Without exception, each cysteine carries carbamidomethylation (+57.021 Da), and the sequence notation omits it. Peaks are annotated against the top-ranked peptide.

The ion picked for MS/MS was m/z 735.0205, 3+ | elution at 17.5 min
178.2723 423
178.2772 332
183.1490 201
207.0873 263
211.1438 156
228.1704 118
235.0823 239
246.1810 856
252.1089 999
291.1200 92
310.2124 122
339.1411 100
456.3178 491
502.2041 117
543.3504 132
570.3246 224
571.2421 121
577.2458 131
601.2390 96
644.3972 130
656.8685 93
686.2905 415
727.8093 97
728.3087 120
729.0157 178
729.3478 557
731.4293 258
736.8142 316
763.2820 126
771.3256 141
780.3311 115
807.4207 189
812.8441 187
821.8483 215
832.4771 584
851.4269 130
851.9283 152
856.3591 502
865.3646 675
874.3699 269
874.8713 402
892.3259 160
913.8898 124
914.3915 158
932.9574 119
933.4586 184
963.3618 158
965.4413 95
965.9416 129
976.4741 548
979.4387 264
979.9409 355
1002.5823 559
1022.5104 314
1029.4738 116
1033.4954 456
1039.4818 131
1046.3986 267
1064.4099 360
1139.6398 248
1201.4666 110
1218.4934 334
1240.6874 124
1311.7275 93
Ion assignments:
y2 +VK 246.1810
y4 +PI 456.3178
y5 +S 543.3504
y6 +T 644.3972
y7 +S 731.4293
y8 +T 832.4771
y9 +K[+42.0106] 1002.5823
y10 +H 1139.6398
y10^2 570.3246
y11 +T 1240.6874
y12 +A 1311.7275
y15^2 +TCE 851.4269
y16^2 +Y 932.9574
y17^2 +S 976.4741
y18^2 +N 1033.4954
b2 +HN 252.1089
b3 +S 339.1411
b4 +Y 502.2041
b6 +TC 763.2820
b7 +E 892.3259
b8 +A 963.3618
b9 +T 1064.4099
b10 +H 1201.4666
b10^2 601.2390
b11^2 +K[+42.0106] 686.2905
b12^2 +T 736.8142
b13^2 +S 780.3311
b15^2 +TS 874.3699
b17^2 +PI 979.4387
y2-H2O 228.1704
b2-NH3 235.0823
b9-H2O 1046.3986
b12-H2O^2 727.8093
b13-H2O^2 771.3256
b14-H2O^2 821.8483
b15-H2O^2 865.3646
b16-H2O^2 913.8898
b16-NH3^2 914.3915
parent-H2O^3 729.0157
parent-NH3^3 729.3478
int PI-CO 183.1490
int PI 211.1438
int PIV 310.2124
b12-H2O^2 13C 728.3087
y15^2 13C 851.9283
b15^2 13C 874.8713
y16^2 13C 933.4586
b17^2 13C 979.9409
Assignment: HNSYTCEATHK[+42.0106]TSTSPIVK
Probability correct: 0.90
Chemical formula: C93H147N27O33S; Theoretical neutral mass: 2202.0375 Da; Matched intensity: 79%; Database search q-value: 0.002; Neutral mass: 2202.040 Da

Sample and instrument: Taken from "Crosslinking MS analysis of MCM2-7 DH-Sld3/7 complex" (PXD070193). Species of origin: Saccharomyces cerevisiae. The sample: run type: fraction series; material: purified MCM2-7 double hexamer-Sld3/Sld7 protein complex; treatment: BS3 crosslinking; dose: 5 mM BS3; extract: tryptic peptides, size exclusion enriched crosslinked peptides; fraction: SEC fraction 9. enzyme=trypsin. Instrument = Orbitrap Fusion Lumos.